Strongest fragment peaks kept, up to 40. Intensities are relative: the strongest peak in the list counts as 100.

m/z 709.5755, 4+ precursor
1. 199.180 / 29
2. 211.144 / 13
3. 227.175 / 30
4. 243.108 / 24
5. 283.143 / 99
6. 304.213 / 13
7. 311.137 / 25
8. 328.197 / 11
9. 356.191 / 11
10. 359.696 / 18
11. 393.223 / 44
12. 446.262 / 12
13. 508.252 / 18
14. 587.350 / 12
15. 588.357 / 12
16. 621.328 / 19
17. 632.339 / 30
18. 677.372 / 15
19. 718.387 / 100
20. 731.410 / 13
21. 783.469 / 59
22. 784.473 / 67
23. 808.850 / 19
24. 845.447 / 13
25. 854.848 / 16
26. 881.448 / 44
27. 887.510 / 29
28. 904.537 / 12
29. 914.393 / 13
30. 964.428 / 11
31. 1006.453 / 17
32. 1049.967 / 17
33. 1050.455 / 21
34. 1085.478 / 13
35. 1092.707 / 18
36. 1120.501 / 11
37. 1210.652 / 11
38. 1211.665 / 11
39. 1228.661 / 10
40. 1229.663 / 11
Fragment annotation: nothing assigned
Peptide call: none found
Precursor neutral mass: 2834.273 Da

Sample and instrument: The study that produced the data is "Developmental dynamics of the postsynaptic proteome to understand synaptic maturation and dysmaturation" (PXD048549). Species in the dataset: Callithrix jacchus and Mus musculus. Conditions of this sample: health: normal; time: adult; extract: postsynaptic density fraction. Enzyme: trypsin. Instrument: Q Exactive HF-X; fragmentation: HCD.